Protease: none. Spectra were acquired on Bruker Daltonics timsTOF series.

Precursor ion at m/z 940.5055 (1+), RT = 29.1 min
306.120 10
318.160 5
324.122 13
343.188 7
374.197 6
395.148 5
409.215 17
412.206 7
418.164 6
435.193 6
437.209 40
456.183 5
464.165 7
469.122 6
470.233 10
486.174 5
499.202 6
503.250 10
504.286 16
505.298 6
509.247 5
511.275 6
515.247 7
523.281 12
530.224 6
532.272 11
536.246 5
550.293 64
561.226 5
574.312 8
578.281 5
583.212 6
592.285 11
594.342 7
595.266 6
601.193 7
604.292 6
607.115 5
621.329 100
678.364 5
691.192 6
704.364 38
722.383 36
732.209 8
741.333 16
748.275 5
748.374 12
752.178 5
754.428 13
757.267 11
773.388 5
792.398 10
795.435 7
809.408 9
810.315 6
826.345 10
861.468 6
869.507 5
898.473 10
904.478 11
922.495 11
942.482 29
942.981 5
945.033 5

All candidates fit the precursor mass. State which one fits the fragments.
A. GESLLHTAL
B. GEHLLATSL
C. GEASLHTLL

Candidate B, GEHLLATSL.

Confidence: 99%
Assignments: 504.286 [y5]; 754.428 [y7]; 324.122 [b3]; 437.209 [b4]; 550.293 [b5]; 621.329 [b6]; 722.383 [b7]; 809.408 [b8]; 532.272 [b5-H2O]; 704.364 [b7-H2O]; 409.215 [a4]; 922.495 [precursor-H2O]; 505.298 [y5 13C]